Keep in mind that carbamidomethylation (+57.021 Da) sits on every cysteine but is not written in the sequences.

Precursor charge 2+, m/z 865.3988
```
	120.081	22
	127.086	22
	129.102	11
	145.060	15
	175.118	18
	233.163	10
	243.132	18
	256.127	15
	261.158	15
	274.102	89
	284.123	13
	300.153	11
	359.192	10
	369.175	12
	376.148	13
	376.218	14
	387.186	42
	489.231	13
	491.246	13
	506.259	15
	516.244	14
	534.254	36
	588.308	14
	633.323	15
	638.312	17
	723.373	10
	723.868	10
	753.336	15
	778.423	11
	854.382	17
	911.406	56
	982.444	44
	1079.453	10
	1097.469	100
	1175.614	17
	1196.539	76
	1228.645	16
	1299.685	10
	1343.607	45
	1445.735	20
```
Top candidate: SGELFVDAGTDFDTQK (0.99)
Monoisotopic mass: 1728.7843 Da
Precursor error: -0.7 ppm
Share of listed intensity explained: 79%
Bonds covered: 12 of 15
Neutral mass: 1728.783 Da
Peptide ends: one end was not made by the enzyme
Order not fixed by the main ion series: S1-G2, T14-K16
What each peak is: 120.081 is immonium F, 129.102 is y1-H2O, 145.060 is b2, 233.163 is int. LF-CO, 243.132 is int. EL, 261.158 is int. LF, 274.102 is b3, 300.153 is int. GEL, 359.192 is y3-NH3, 369.175 is b4-H2O, 376.218 is y3, 387.186 is b4, 491.246 is y4, 506.259 is a5, 516.244 is b5-H2O, 534.254 is b5, 633.323 is b6, 638.312 is y5, 753.336 is y6, 854.382 is y7, 911.406 is y8, 982.444 is y9, 1079.453 is y10-H2O, 1097.469 is y10, 1196.539 is y11, 1343.607 is y12

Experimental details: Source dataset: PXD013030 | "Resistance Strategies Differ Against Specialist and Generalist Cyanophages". The peptides come from proteins digested with trypsin. Acquisition details: instrument Q Exactive, fragmentation HCD.